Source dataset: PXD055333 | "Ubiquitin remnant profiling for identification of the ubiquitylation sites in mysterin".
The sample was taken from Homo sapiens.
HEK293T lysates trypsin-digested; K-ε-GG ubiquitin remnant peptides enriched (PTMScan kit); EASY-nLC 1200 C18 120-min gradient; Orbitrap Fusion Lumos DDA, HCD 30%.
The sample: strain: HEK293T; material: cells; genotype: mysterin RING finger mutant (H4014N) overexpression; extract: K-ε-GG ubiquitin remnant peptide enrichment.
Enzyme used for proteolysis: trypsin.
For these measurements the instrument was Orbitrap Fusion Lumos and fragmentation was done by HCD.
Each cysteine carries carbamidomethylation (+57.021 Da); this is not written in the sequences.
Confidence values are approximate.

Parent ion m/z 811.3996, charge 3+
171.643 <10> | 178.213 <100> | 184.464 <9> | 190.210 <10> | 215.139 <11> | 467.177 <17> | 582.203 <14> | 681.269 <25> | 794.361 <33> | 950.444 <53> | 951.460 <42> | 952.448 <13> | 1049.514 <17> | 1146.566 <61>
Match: ELK[+114.0429]ESLQDTQPVGVLVDCCK, 0.90
Modified residues: a diglycine remnant of ubiquitin on K3
Calculated mass: 2431.1723 Da
Share of listed intensity explained: 56%
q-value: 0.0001
Protein: RNA cytidine acetyltransferase (NAT10, Q9H0A0)
Species: Homo sapiens
Precursor neutral mass: 2431.177 Da
Order not shown by the fragments: E1-Q10, G13-V14, C18-K20
Fragment matches:
ion	m/z
a2	215.14
y3	467.18
y4	582.20
y5	681.27
y6	794.36
y8	950.44
y9	1049.51
y10	1146.57